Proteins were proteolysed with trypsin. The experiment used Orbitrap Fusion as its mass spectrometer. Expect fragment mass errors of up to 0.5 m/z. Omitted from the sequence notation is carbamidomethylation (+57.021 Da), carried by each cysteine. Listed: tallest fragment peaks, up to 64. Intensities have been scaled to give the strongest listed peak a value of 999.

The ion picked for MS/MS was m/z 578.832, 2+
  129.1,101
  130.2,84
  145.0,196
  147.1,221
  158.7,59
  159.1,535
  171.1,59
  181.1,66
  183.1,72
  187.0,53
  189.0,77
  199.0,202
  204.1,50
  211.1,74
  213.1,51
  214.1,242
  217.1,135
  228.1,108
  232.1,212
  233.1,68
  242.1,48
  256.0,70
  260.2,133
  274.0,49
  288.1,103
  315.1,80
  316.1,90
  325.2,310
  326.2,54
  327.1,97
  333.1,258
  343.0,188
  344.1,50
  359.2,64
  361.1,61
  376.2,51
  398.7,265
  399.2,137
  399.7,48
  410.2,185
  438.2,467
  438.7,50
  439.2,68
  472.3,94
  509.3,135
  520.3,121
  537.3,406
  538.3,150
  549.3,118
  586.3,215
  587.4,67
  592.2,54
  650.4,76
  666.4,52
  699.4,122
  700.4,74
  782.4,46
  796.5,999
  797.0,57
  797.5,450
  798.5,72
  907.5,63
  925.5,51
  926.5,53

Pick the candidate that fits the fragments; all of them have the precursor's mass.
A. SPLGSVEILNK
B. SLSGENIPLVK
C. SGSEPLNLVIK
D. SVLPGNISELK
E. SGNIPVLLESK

C, which is SGSEPLNLVIK. Compare the matched b and y ions: 1 for A, 4 for B, 13 for C, 3 for D and 2 for E.

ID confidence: confident, 99%
Marked peaks: 796.5: y7, 398.7: y7++, 333.1: a4, 214.1: b3-H2O, 147.1: y1, 586.3: y5, 232.1: b3, 145.0: b2, 343.0: b4-H2O, 260.2: y2, 699.4: y6, 129.1: y1-H2O, 472.3: y4, 587.4: y5 isotope, 359.2: y3, 907.5: y8-H2O, 361.1: b4, 925.5: y8, 204.1: a3, 242.1: y2-H2O